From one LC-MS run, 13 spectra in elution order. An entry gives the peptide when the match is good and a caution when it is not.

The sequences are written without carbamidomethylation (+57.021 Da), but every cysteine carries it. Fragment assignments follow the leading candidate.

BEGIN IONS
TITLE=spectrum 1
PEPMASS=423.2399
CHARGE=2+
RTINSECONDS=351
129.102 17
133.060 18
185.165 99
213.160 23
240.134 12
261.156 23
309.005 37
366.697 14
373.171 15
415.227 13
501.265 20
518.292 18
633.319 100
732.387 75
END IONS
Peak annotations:
m/z 133.060: y1 +N
m/z 261.156: y2 +K
m/z 518.292: y4 +KE
m/z 633.319: y5 +D
m/z 732.387: y6 +V
m/z 366.697: y6^2
m/z 213.160: b2 +IV
m/z 373.171: y3-17
m/z 501.265: y4-17
m/z 185.165: a2
Proposed sequence: IVDKEKN
P(correct): 0.98
Intensity explained: 84%
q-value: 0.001
Neutral mass: 844.465 Da

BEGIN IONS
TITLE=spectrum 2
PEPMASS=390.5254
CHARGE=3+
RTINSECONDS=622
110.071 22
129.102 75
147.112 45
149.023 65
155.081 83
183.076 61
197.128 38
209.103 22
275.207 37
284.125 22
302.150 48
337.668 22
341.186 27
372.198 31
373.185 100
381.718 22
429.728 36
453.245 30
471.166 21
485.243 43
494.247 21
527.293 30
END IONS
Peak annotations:
m/z 147.112: y1 +K
m/z 275.207: y2 +K
m/z 527.293: y4 +HD
m/z 337.668: y5^2 +M(ox)
m/z 373.185: y6^2 +A
m/z 429.728: y7^2 +I
m/z 494.247: y8^2 +E
m/z 183.076: b2 +(pyro)-QA
m/z 129.102: y1-18
m/z 341.186: y6-64^2
m/z 485.243: y8-18^2
m/z 155.081: a2
m/z 284.125: a3
m/z 471.166: int AM(ox)HD
m/z 110.071: imm H
Proposed sequence: (pyro)-QAEIAM(ox)HDKK
P(correct): 0.99
Intensity explained: 72%
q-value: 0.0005
Neutral mass: 1168.554 Da

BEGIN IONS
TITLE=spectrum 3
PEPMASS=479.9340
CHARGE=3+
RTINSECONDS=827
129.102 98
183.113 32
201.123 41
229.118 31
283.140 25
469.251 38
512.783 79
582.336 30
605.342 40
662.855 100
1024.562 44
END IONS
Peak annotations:
m/z 469.251: y4
m/z 582.336: y5 +I
m/z 1024.562: y9
m/z 512.783: y9^2
m/z 605.342: y11^2 +GK
m/z 662.855: y12^2 +D
m/z 229.118: b2 +LD
m/z 129.102: y1-18
m/z 201.123: a2
Proposed sequence: LDGKPVM(ox)VIGHQK
P(correct): 0.90
Intensity explained: 90%
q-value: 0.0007
Neutral mass: 1436.780 Da

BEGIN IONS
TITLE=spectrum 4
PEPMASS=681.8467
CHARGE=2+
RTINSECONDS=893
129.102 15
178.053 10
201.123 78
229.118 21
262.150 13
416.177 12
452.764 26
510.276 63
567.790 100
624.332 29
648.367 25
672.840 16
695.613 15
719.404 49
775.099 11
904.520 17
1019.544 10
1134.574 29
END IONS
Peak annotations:
m/z 262.150: y2 +SR
m/z 648.367: y6
m/z 719.404: y7 +A
m/z 904.520: y9 +GK
m/z 452.764: y9^2
m/z 1019.544: y10 +D
m/z 510.276: y10^2
m/z 1134.574: y11 +D
m/z 567.790: y11^2
m/z 624.332: y12^2 +I
m/z 229.118: b2 +DI
m/z 201.123: a2
m/z 672.840: prec-18^2
m/z 416.177: int DDGK
Proposed sequence: DIDDGKASSVISR
P(correct): 0.99
Intensity explained: 91%
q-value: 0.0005
Neutral mass: 1361.679 Da

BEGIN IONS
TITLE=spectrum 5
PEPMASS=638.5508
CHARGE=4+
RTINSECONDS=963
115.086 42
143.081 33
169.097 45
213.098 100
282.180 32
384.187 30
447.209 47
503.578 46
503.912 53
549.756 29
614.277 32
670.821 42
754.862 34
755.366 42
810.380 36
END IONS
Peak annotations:
m/z 213.098: y2 +HG
m/z 447.209: y4 +PH
m/z 549.756: y10^2
m/z 614.277: y11^2 +E
m/z 670.821: y12^2 +L
m/z 754.862: y14^2 +PA
m/z 503.578: y14^3
m/z 143.081: b2 +AA
m/z 810.380: y15-18^2
m/z 115.086: a2
m/z 169.097: int PA
m/z 282.180: int PAL
m/z 503.912: y14^3 iso1
m/z 755.366: y14^2 iso1
Proposed sequence: AAQEAAAATEEPALEAADEHKPHHG
P(correct): 0.90
Intensity explained: 95%
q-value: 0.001
Neutral mass: 2550.174 Da

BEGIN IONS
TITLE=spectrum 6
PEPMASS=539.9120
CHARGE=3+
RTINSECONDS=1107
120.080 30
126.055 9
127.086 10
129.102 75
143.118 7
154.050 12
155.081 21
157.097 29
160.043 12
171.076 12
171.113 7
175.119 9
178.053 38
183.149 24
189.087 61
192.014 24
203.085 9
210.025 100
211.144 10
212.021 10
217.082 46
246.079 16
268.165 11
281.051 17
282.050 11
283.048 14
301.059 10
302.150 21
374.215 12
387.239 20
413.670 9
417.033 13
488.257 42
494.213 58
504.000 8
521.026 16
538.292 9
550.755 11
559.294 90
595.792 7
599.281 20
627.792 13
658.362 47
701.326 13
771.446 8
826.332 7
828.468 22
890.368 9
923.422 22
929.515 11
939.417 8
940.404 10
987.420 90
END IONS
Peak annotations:
m/z 890.368: y7
m/z 987.420: y8 +P
m/z 494.213: y8^2
m/z 550.755: y9^2 +L
m/z 599.281: y10^2 +P
m/z 627.792: y11^2 +G
m/z 701.326: y12^2 +F
m/z 217.082: b2 +SE
m/z 129.102: y1-18
m/z 923.422: y8-64
m/z 595.792: y11-64^2
m/z 189.087: a2
m/z 268.165: int GPL
m/z 302.150: int FGP
m/z 120.080: imm F
Proposed sequence: SEFGPLPDQSM(ox)HEK
P(correct): 0.90
Intensity explained: 40%
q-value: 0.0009
Neutral mass: 1616.714 Da

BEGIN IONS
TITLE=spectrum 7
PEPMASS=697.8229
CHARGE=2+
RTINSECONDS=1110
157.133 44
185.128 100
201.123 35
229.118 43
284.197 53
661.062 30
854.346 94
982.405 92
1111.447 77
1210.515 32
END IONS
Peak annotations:
m/z 854.346: y7
m/z 982.405: y8 +Q
m/z 1111.447: y9 +E
m/z 1210.515: y10 +V
m/z 185.128: b2 +LA
m/z 284.197: b3 +V
m/z 157.133: a2
m/z 201.123: int VE-28
m/z 229.118: int VE
Proposed sequence: LAVEQGCEEGFR
P(correct): 0.90
Intensity explained: 95%
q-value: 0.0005
Neutral mass: 1393.631 Da

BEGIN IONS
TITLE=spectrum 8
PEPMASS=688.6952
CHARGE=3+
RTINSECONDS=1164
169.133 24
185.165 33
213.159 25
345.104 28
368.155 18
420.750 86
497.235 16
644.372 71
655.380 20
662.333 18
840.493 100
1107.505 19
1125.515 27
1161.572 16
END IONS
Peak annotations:
m/z 644.372: y5
m/z 840.493: y7 +PV
m/z 420.750: y7^2
m/z 1125.515: b10
m/z 368.155: b3-18
m/z 497.235: b4-17
m/z 1107.505: b10-18
m/z 185.165: int VL-28
m/z 213.159: int VL
m/z 345.104: int NDD
Proposed sequence: EQQKPAVNDDVPVLQQQK
P(correct): 0.60
Next best: none of these - 0.40
Neutral mass: 2063.064 Da

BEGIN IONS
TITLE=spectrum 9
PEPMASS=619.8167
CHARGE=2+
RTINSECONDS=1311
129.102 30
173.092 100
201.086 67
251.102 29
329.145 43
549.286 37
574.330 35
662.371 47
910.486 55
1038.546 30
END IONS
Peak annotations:
m/z 549.286: y5
m/z 662.371: y6 +L
m/z 910.486: y8 +FT
m/z 1038.546: y9 +Q
m/z 201.086: b2 +AE
m/z 329.145: b3 +Q
m/z 129.102: y1-18
m/z 173.092: a2
Proposed sequence: AEQFTLDTSVK
P(correct): 0.90
Intensity explained: 86%
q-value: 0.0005
Neutral mass: 1237.619 Da

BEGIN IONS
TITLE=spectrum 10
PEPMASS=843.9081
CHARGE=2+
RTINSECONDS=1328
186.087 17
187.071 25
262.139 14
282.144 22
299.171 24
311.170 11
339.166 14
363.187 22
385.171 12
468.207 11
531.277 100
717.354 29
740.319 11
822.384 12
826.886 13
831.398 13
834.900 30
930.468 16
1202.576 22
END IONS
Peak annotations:
m/z 262.139: y2 +DK
m/z 363.187: y3 +T
m/z 531.277: y5 +PA
m/z 717.354: y6 +W
m/z 831.398: y7 +N
m/z 930.468: y8 +V
m/z 1202.576: y11 +GNT
m/z 186.087: b2 +QG
m/z 299.171: b3 +L
m/z 282.144: b3-17
m/z 339.166: b4-17
m/z 468.207: b5-17
m/z 740.319: b8-17
m/z 834.900: prec-18^2
m/z 187.071: int GE
m/z 385.171: int PATD
Proposed sequence: QGLGEGNTVNWPATDK
P(correct): 0.99
Intensity explained: 91%
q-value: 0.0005
Neutral mass: 1685.802 Da

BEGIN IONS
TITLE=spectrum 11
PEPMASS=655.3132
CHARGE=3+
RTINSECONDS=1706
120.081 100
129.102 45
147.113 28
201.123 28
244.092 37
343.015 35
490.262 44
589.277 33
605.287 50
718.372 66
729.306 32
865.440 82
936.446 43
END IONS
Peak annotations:
m/z 147.113: y1 +K
m/z 490.262: y5
m/z 605.287: y6 +D
m/z 718.372: y7 +L
m/z 865.440: y8 +F
m/z 244.092: b2 +DQ
m/z 729.306: b7
m/z 129.102: y1-18
m/z 120.081: imm F
Proposed sequence: DQDVDVGVEAAFLDGASQK
P(correct): 0.90
Intensity explained: 78%
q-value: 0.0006
Neutral mass: 1962.918 Da

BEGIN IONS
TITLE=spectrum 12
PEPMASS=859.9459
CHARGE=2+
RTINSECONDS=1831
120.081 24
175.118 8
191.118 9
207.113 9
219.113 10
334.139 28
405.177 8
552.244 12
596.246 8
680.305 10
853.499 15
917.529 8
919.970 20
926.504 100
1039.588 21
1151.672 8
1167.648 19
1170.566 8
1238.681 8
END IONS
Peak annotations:
m/z 175.118: y1 +R
m/z 926.504: y9
m/z 1039.588: y10 +I
m/z 1167.648: y11 +Q
m/z 1238.681: y12 +A
m/z 219.113: b2 +AF
m/z 334.139: b3 +D
m/z 552.244: b5 +FA
m/z 680.305: b6 +Q
m/z 191.118: a2
m/z 120.081: imm F
Proposed sequence: AFDFAQIPNEGIGLAR
P(correct): 0.90
Intensity explained: 75%
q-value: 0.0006
Neutral mass: 1717.877 Da

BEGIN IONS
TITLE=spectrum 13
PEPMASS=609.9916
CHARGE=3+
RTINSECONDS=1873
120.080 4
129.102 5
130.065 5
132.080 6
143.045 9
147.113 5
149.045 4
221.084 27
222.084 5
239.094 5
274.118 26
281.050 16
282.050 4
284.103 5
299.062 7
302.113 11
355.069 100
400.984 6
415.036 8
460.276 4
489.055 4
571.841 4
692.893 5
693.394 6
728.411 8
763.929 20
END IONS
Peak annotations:
m/z 147.113: y1 +K
m/z 460.276: y4 +ALE
m/z 571.841: y11^2
m/z 692.893: y13^2 +NQ
m/z 728.411: y14^2 +A
m/z 763.929: y15^2 +A
m/z 302.113: b2 +DW
m/z 129.102: y1-18
m/z 284.103: b2-18
m/z 274.118: a2
m/z 693.394: y13^2 iso1
Proposed sequence: DWAANQGVDKVLAALEK
P(correct): 0.90
Intensity explained: 32%
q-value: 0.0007
Neutral mass: 1826.953 Da

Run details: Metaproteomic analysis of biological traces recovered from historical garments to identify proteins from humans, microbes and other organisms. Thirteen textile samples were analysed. Sample conditions: material: biological traces on historical clothing; extract: SDS-PAGE single band, trypsin digest. Protease for the digest: trypsin. Spectra were acquired on Orbitrap Astral.